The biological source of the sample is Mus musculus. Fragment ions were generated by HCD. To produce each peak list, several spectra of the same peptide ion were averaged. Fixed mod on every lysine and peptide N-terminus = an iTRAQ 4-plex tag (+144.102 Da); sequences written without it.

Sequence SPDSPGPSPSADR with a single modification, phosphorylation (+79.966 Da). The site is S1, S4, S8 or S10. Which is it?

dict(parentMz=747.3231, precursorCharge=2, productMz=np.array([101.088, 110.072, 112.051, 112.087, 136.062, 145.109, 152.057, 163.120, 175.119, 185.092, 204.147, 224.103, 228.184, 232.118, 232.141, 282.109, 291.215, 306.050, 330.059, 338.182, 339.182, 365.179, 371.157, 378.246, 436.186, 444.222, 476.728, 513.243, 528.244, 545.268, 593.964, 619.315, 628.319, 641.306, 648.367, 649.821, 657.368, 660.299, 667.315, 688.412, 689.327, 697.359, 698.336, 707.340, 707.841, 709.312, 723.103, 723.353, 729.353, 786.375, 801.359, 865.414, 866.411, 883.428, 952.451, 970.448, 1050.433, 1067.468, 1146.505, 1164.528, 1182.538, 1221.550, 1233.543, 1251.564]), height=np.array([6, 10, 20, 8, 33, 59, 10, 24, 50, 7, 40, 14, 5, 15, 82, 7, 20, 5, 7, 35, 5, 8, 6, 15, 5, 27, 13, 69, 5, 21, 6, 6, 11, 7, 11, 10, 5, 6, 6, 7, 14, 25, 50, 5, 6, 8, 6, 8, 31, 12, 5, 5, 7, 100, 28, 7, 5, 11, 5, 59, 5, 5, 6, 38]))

SPDS(+79.97)PGPSPSADR, modified at S4. A fit to b1+ at 232.141, b3+ at 444.222 and y10+ at 1050.433 is obtained with S4 and not with S1. S4 accounts for y7+ at 729.353, y8+ at 786.375 and y9+ at 883.428, which S8 cannot do. Agreement with y5+ at 545.268, y7+ at 729.353 and y9+ at 883.428 is found for S4 but not for S10.

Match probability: 0.99
Interpreted peaks:
175.12	y1+
545.27	y5+
729.35	y7+
365.18	y7++
786.38	y8+
883.43	y9+
1050.43	y10+
232.14	b1+
444.22	b3+
528.24	y5-NH3+
865.41	y9-H2O+
952.45	y10-H3PO4+
476.73	y10-H3PO4++
1067.47	y11-H3PO4+
1164.53	y12-H3PO4+
513.24	b4-H3PO4+
667.32	b6-H3PO4+
1221.55	b12-H3PO4+
204.15	a1+
698.34	parent-H3PO4++
185.09	internal PS
371.16	internal PSAD
112.09	immonium R-NH3
145.11	intact tag